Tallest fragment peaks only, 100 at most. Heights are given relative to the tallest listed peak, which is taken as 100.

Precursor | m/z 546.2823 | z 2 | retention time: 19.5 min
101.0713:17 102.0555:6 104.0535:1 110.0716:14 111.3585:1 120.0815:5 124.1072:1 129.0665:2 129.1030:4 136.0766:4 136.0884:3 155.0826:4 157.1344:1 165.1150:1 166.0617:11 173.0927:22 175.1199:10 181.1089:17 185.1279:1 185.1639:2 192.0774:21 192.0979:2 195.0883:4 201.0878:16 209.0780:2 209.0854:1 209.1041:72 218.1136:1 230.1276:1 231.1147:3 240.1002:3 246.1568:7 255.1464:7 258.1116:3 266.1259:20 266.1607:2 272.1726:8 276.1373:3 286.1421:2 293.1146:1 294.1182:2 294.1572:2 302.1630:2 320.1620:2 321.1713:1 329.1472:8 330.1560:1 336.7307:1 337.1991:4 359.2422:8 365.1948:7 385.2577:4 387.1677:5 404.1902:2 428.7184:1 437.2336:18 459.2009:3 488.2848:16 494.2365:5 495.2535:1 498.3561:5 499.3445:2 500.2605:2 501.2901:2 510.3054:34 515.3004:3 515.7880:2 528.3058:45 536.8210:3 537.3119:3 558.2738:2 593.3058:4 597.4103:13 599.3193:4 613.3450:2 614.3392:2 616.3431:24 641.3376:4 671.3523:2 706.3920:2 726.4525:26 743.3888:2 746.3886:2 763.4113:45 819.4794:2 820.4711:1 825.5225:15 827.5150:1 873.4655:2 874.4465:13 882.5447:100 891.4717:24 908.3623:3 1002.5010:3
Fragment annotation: 175.1199 -> y1 +R, 246.1568 -> y2 +A, 359.2422 -> y3 +L, 488.2848 -> y4 +E, 616.3431 -> y5 +Q, 763.4113 -> y6 +F, 891.4717 -> y7 +Q, 201.0878 -> b2 +AE, 329.1472 -> b3 +Q, 599.3193 -> y5-NH3, 746.3886 -> y6-NH3, 873.4655 -> y7-H2O, 874.4465 -> y7-NH3, 437.2336 -> y7-H2O^2, 1002.5010 -> y8-H2O, 173.0927 -> a2, 101.0713 -> immonium Q, 102.0555 -> immonium E, 120.0815 -> immonium F
Candidate: AEQFQELAR
Match confidence: 99%
Lower-ranked matches: none
Calculated monoisotopic mass: 1090.5407 Da; Precursor error: +8.5 ppm; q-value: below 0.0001; Protein: Wadjet protein JetD C-terminal domain-containing protein (SAMN02745219_02382, A0A1M6INT8); Residues the ladder does not order: A1-E2

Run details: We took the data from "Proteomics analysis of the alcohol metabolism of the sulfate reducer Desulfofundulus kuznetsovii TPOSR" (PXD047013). Material from Desulfofundulus sp. TPOSR was analysed. Sample conditions: strain: TPOSR (DSM 110707); genome: GCF_011393055.1; material: cells; treatment: lactate (20 mM) as electron donor; time: mid-exponential phase. Proteins were subjected to digestion with trypsin. Spectra from Orbitrap Exploris 480, fragmentation method HCD.